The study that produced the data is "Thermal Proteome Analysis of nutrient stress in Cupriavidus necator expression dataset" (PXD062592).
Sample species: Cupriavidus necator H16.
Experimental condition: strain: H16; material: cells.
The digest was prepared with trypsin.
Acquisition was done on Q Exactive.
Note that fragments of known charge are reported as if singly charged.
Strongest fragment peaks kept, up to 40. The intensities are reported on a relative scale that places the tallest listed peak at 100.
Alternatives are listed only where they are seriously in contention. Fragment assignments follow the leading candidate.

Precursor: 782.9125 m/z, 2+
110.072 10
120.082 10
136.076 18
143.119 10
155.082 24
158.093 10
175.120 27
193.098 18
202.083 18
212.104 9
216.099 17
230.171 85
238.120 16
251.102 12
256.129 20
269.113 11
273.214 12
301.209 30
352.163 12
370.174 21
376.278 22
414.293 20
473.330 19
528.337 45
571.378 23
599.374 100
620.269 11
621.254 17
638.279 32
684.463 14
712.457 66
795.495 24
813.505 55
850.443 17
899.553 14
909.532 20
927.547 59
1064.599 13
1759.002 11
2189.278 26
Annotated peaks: y2 (269.113), y6 (638.279), b1 (301.209), b2 (414.293), b3 (528.337), b4 (599.374), b5 (712.457), b6 (813.505), b7 (927.547), y2-H2O (251.102), y6-H2O (620.269), y6-NH3 (621.254), b6-H2O (795.495), b7-H2O (909.532), b9-NH3 (1064.599), a1 (273.214), a4 (571.378), a5 (684.463), a7 (899.553), int. PG (155.082), int. NS (202.083), int. NP (212.104), int. TN (216.099), int. PGT-H2O (238.120), int. PGT (256.129), int. TNPG (370.174), imm(Y) (136.076), tag ion (230.171)
Putative IDs:
- [TMT6plex]-ALNAITNPGTNSY (confident)
Modifications: a TMT 6/10/11-plex tag on the N-terminus | Elemental formula: C65[13C]4H110N17[15N]O23 | Theoretical neutral mass: 1563.8096 Da | Mass error: +0.6 ppm | Matched intensity: 81% | Backbone bonds with an ion: 8 of 12 | From protein: Glutamine synthetase (glnA1, Q0K990) | Protein positions: 310-322 | Protein's organism: Cupriavidus necator | Observed mass: 1563.810 Da | Residues whose order the peaks leave open: P8-N11, S12-Y13